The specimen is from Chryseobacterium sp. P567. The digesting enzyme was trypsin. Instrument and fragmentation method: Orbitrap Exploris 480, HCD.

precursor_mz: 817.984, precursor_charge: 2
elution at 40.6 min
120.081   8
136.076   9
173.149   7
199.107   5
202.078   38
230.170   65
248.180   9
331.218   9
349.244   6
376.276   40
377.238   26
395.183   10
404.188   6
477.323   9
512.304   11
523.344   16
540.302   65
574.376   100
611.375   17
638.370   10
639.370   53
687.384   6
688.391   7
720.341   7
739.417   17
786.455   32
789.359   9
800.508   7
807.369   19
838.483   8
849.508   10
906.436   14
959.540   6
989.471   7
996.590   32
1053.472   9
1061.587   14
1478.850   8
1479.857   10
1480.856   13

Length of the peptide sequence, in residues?
10 amino acid residues.

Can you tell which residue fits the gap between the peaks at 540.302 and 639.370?
The two peaks differ by 99.068; this matches valine (V), residue mass 99.068.

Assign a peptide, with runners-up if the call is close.
[TMT6plex]-FYVPLPDPTK[TMT6plex], probability 0.99

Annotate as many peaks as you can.
376.28	y1+
477.32	y2+
574.38	y3+
786.46	y5+
996.59	y7+
377.24	b1+
540.30	b2+
639.37	b3+
849.51	b5+
1061.59	b7+
349.24	a1+
512.30	a2+
611.38	a3+
199.11	internal-PT
120.08	F immonium
136.08	Y immonium
230.17	whole tag

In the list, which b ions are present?
b1, b2, b3, b5 and b7.

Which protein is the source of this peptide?
DUF885 domain-containing protein (EG352_15190, A0AAD0YXB7, Chryseobacterium indologenes), residues 405 to 414; number of other genes with the same peptide: 1.

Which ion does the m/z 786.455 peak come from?
m/z: 786.455 | Ion: y5+ | Description: the last 5 residues (PDPTK), charge 1+